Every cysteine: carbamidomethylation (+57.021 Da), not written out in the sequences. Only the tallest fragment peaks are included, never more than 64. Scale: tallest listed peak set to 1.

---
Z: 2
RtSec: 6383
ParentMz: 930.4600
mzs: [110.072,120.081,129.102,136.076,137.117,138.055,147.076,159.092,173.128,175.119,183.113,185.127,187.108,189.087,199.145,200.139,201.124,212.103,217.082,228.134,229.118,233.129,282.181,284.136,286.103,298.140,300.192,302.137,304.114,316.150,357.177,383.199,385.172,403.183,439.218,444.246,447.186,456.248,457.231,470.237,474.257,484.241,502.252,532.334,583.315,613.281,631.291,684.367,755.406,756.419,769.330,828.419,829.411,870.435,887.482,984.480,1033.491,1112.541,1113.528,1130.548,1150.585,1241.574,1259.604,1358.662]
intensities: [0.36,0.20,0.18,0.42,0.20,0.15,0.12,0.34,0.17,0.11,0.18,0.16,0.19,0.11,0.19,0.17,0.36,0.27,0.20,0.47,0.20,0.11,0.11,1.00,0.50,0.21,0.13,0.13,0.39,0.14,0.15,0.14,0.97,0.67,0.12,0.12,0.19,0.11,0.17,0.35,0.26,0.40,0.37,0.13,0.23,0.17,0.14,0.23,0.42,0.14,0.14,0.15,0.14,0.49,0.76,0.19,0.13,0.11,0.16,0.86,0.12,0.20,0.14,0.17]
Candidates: {"VSDTVVEPYN[Deamidated]ATLSVHQ": "99%"}
Chemical formula: C81H126N20O30
Theoretical neutral mass: 1858.8949 Da
Intensity explained: 70%
Observed mass: 1858.905 Da
Residues the ladder does not order: V1-S2
Fragment annotation:
y1	147.076
y2	284.136
y3	383.199
y4	470.237
y5	583.315
y6	684.367
y7	755.406
y8	870.435
y9	1033.491
y10	1130.548
y11	1259.604
y12	1358.662
b2	187.108
b3	302.137
b4	403.183
b5	502.252
y10-H2O	1112.541
y10-NH3	1113.528
y11-H2O	1241.574
b4-H2O	385.172
b5-H2O	484.241
a5	474.257
internal TV-CO	173.128
internal TV-H2O	183.113
internal DT-CO	189.087
internal VV	199.145
internal TV	201.124
internal DT	217.082
internal VE	229.118
internal TVV-H2O	282.181
internal SDT-H2O	286.103
internal DTV-H2O	298.140
internal TVV	300.192
internal SDT	304.114
internal DTV	316.150
internal PYN[Deamidated]A	447.186
immonium H	110.072
immonium Y	136.076

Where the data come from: Organism: Homo sapiens. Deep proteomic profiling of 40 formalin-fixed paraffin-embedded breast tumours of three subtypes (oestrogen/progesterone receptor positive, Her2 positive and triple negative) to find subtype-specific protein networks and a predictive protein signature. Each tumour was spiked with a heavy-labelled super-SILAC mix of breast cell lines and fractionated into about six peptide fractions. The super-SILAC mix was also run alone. Recorded for this sample: material: breast tumour tissue (FFPE) spiked with super-SILAC mix. Spectra were acquired by HCD fragmentation.